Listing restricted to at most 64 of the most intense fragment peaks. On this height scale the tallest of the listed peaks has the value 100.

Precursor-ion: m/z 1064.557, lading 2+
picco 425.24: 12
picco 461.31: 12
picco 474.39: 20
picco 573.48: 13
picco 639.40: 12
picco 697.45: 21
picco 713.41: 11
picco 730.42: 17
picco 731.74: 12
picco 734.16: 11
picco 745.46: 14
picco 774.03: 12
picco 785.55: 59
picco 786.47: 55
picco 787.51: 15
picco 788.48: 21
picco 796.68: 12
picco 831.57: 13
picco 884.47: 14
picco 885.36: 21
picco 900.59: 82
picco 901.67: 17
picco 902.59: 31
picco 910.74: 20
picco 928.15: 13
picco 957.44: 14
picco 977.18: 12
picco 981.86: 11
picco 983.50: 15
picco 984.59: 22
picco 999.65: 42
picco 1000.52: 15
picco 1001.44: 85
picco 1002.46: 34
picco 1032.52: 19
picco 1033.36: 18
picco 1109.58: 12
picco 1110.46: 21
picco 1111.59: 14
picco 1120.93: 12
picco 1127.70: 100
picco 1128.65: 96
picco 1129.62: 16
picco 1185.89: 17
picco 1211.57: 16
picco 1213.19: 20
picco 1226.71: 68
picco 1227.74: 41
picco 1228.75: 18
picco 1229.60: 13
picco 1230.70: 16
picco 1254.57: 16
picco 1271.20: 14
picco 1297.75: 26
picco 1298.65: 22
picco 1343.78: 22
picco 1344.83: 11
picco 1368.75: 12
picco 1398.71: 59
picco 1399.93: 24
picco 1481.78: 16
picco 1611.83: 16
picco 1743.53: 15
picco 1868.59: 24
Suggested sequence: AVSQMNVTAVQVDPDVLVSR - confident, 99%
PTMs: none
Molecular formula: C90H154N26O31S
Monoisotopic mass: 2127.0994 Da
Cleavages seen: 10 of 19
Species: Trypanosoma cruzi
Neutral mass: 2127.099 Da
Assignments: y4 = 474.39, y5 = 573.48, y7 = 785.55, y8 = 900.59, y9 = 999.65, y10 = 1127.70, y11 = 1226.71, y12 = 1297.75, y13 = 1398.71, y15 = 1611.83, b7 = 730.42, b8 = 831.57, b9 = 902.59, b10 = 1001.44, b12 = 1228.75, b13 = 1343.78, b7-NH3 = 713.41, b9-H2O = 884.47, b10-H2O = 983.50, b10-NH3 = 984.59, y8 M+1 = 901.67, y9 M+1 = 1000.52, b10 M+1 = 1002.46, y11 M+1 = 1227.74, b12 M+1 = 1229.60, y12 M+1 = 1298.65, b13 M+1 = 1344.83

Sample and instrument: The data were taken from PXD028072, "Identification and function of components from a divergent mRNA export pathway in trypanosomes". Taxon: Trypanosoma cruzi Dm28c. Recorded for this sample: strain: Dm28c; treatment: pull-down bait TceIF4AIII. Digested with trypsin. Measured on LTQ Orbitrap XL ETD. Fragment m/z values are accurate only to about 0.5.